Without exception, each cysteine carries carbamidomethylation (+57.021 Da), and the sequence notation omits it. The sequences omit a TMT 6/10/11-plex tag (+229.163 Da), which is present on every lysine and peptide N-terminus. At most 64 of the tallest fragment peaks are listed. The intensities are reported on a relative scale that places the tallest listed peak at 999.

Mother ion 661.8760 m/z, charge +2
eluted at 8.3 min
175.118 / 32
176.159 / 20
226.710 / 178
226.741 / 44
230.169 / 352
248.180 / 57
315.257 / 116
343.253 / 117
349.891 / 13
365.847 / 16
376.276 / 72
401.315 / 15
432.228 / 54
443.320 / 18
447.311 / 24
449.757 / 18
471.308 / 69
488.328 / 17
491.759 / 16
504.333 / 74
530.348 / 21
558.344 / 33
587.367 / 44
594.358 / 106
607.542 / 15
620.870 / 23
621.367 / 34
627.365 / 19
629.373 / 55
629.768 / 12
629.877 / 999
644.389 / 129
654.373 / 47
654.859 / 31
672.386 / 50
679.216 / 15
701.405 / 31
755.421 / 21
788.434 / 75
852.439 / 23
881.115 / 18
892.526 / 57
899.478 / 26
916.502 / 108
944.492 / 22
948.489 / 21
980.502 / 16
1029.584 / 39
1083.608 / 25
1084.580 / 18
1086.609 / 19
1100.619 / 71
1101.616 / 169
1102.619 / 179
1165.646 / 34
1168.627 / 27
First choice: IQSNM(+15.99)GAK
Confidence: very strong
Also possible: -
PTMs: oxidation on M5
Elemental formula: C50[13C]8H101N13[15N]2O17S
Calculated monoisotopic mass: 1321.7430 Da
Precursor mass error: -4.2 ppm
Matched intensity: 62%
Residues the ladder does not order: none
Peak annotations:
376.276 y1
447.311 y2
504.333 y3
852.439 y6
980.502 y7
343.253 b1
471.308 b2
558.344 b3
672.386 b4
587.367 y4-CH4SO
701.405 y5-CH4SO
788.434 y6-CH4SO
916.502 y7-CH4SO
654.373 b4-H2O
755.421 b5-CH4SO
315.257 a1
443.320 a2
530.348 a3
644.389 a4
629.877 parent-CH4SO++
230.169 intact tag

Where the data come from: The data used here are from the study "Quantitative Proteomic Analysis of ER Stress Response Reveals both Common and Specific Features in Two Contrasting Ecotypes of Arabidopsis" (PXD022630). The sample was sourced from Arabidopsis thaliana. Peptides were generated by digestion with trypsin. Acquisition: HCD on Q Exactive.